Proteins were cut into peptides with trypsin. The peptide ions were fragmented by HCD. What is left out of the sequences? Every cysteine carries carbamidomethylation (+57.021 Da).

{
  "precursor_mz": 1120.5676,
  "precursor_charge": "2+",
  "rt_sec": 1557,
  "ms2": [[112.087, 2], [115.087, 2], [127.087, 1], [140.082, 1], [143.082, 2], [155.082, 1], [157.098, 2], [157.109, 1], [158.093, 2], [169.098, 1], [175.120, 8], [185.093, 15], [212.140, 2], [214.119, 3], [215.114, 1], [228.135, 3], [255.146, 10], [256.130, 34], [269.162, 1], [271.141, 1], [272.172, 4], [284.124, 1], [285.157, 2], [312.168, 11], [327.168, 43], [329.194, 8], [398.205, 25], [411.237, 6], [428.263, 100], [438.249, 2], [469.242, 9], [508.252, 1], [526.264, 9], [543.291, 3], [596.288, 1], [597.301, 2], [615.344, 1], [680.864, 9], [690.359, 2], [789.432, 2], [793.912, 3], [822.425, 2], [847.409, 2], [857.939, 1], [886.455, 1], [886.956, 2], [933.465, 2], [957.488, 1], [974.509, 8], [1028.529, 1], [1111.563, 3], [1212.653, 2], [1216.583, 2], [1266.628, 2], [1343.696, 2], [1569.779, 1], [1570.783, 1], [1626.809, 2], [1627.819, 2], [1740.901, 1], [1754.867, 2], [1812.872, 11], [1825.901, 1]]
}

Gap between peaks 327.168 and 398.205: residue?
The peaks are 71.037 apart, matching alanine (A) with residue mass 71.037.

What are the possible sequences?
[Acetyl]-AAAAAAGAGPEMVRGQVFDVGPR [high]

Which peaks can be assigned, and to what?
112.087 → immonium R-NH3
115.087 → int. AA-CO
127.087 → int. GP-CO
143.082 → int. AA
155.082 → int. GP
157.098 → a2
157.109 → y1-H2O
158.093 → y1-NH3
175.120 → y1
185.093 → b2
214.119 → int. AAA
228.135 → a3
255.146 → y2-NH3
256.130 → b3
271.141 → int. AAAG
272.172 → y2
284.124 → int. GPE
285.157 → int. GQV
312.168 → y3-NH3
327.168 → b4
329.194 → y3
398.205 → b5
411.237 → y4-NH3
428.263 → y4
469.242 → b6
508.252 → b7-H2O
526.264 → b7
543.291 → y5
597.301 → b8
615.344 → y11²⁺
680.864 → y12²⁺
690.359 → y6
789.432 → y7
793.912 → y14²⁺
822.425 → y15²⁺
857.939 → y16²⁺
886.455 → y17²⁺
886.956 → y17²⁺+i
957.488 → y19²⁺
974.509 → y9
1028.529 → y21²⁺
1111.563 → precursor-H2O²⁺
1212.653 → y11-NH3
1266.628 → b14
1343.696 → y12-NH3
1569.779 → y14-NH3
1570.783 → y14-NH3+i
1626.809 → y15-NH3
1627.819 → y15-NH3+i
1754.867 → y17-NH3
1812.872 → b19
1825.901 → y18-NH3

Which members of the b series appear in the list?
b2, b3, b4, b5, b6, b7, b8, b14 and b19.

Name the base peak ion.
Identity of m/z 428.263: y4 - the last 4 residues (VGPR), charge 1+.